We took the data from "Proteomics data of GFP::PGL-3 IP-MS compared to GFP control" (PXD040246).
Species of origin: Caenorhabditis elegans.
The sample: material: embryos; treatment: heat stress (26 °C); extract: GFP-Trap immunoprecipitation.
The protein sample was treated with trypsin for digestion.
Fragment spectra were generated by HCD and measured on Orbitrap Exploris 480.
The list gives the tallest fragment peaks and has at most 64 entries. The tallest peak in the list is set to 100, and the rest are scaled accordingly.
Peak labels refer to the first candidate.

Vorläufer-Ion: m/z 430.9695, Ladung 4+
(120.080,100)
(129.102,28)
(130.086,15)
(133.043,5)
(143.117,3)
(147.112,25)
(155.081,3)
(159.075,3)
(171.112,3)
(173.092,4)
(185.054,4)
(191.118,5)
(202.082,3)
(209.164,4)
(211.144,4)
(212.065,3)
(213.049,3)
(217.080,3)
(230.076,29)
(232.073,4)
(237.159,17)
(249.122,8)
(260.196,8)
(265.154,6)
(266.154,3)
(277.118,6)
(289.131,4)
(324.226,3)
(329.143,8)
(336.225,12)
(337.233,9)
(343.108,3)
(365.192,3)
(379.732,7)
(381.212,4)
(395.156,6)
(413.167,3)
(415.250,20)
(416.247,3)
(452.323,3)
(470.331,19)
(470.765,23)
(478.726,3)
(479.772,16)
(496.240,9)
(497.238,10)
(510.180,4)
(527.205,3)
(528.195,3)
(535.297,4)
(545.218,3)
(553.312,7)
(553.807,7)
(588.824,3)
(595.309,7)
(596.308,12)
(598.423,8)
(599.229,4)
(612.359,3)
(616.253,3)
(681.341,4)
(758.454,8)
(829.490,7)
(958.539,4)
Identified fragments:
y1 +K 147.112
y2 +L 260.196
y4 +PL 470.331
y5 +K 598.423
y6 +C(cam) 758.454
y6++ 379.732
y7 +A 829.490
y7++ 415.250
y8 +E 958.539
y8++ 479.772
y9++ +F 553.312
y10++ +A 588.824
b2 +DN 230.076
b3 +V 329.143
b5 +TD 545.218
b6 +A 616.253
y1-H2O 129.102
y1-NH3 130.086
y4-H2O 452.323
y8-H2O++ 470.765
b2-H2O 212.065
b2-NH3 213.049
b4-NH3 413.167
b5-H2O 527.205
b5-NH3 528.195
b6-NH3 599.229
a2 202.082
int PL 211.144
int TD 217.080
int AC(cam) 232.073
int FE-CO 249.122
int FE 277.118
int C(cam)K 289.131
int PLL 324.226
imm(F) 120.080
imm(C(cam)) 133.043
Ranked matches:
  DNVTDAFEAC(cam)KPLLK (99%)
Modifications: carbamidomethylation on C10
Monoisotopic mass: 1719.8502 Da
Intensity explained: 72%
Backbone bonds with an ion: 11 of 14
Source protein: Guanyl-specific ribonuclease pgl-3 (pgl-3, G5EBV6)
Residues: 191-205
Precursor neutral mass: 1719.849 Da